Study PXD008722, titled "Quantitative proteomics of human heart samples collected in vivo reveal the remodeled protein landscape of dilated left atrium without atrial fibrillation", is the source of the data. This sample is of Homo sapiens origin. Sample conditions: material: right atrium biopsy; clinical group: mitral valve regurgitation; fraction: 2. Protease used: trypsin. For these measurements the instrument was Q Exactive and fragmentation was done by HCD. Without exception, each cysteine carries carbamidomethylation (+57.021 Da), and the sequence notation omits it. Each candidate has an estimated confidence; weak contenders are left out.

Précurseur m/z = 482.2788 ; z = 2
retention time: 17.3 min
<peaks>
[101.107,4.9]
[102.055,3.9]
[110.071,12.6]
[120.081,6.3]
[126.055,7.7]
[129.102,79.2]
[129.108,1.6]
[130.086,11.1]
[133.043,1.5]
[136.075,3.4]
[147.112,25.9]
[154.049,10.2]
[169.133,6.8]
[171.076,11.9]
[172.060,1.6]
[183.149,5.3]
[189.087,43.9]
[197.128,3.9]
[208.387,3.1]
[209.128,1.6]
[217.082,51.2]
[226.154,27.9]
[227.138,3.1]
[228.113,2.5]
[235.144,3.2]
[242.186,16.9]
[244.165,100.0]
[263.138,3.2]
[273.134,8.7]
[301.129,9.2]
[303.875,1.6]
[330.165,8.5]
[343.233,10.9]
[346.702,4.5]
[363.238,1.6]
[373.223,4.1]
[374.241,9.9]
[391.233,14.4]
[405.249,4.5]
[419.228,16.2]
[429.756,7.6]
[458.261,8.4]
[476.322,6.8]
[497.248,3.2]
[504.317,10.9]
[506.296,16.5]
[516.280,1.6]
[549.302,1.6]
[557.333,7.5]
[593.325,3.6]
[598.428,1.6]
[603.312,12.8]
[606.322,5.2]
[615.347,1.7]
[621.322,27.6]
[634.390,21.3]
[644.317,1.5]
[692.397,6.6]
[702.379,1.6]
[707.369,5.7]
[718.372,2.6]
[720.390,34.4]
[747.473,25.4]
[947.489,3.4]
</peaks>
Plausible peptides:
* SELKYVPK [99%]
Modifications: none; Share of listed intensity explained: 80%; Protein match: Small muscular protein (SMPX, Q9UHP9); Location: 78-85; Measured neutral mass: 962.543 Da; Order not fixed by the main ion series: S1-E2
Annotated peaks:
101.107 imm K
102.055 imm E
129.102 y1-18
130.086 y1-17
136.075 imm Y
147.112 y1
169.133 int(VP-28)
189.087 a2
197.128 int(VP)
217.082 b2
226.154 y2-18
227.138 y2-17
235.144 int(YV-28)
242.186 int(LK)
244.165 y2
263.138 int(YV)
330.165 b3
343.233 y3
374.241 y6^2
391.233 int(KYV)
405.249 int(LKY)
429.756 y7-18^2
458.261 b4
504.317 int(LKYV)
506.296 y4
593.325 a5
603.312 b5-18
621.322 b5
634.390 y5
692.397 a6
702.379 b6-18
720.390 b6
747.473 y6